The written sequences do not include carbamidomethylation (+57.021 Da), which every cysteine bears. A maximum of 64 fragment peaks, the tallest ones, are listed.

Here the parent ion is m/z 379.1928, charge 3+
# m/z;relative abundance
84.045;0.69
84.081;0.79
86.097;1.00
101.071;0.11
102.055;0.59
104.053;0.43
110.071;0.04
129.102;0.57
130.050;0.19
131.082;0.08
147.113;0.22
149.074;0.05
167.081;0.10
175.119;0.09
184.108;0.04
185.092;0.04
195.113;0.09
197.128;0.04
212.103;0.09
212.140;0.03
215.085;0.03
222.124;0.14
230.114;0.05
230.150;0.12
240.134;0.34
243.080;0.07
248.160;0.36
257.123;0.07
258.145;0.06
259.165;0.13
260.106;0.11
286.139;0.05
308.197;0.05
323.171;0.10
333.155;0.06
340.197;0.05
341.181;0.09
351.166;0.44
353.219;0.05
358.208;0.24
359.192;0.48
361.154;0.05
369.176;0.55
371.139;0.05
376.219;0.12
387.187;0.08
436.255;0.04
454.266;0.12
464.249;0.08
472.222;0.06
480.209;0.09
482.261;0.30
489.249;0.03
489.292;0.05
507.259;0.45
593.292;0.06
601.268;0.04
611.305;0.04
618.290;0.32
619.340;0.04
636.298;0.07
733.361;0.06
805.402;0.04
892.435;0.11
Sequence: EKELEMQTK 99%
Mods: none
Theoretical neutral mass: 1134.5591 Da
Intensity explained: 74%
Observed mass: 1134.557 Da
Peak annotations:
L/I immonium 86.10
K-17 immonium 84.08
E-18 immonium 84.05
a1 102.06
y1-18 129.10
b3-18 369.18
a3 359.19
y4 507.26
M immonium 104.05
y2 248.16
b2-18 240.13
y5-18 618.29
b4-18 482.26
y3-18 358.21
y1 147.11
y3 376.22
a2 230.15
Q immonium 101.07
MQ internal 260.11
QT-18 internal 212.10
b3 387.19
y5 636.30
b2 258.15
QT internal 230.11
MQT internal 361.15
b3-18^2 185.09
b5-18 611.31
y4-18 489.25

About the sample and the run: The analysed material came from Schistosoma mansoni. The study maps the proteins of the esophagus and gut of adult Schistosoma mansoni to find vaccine candidates targeted by protective immunity. Dissected esophageal fragments and male heads were compared by shotgun proteomics with the posterior third of the male body, used as a reference proteome for relative quantification. Recorded for this sample: material: esophageal fragment; time: adult, 45 days after mouse infection. The digesting enzyme was trypsin.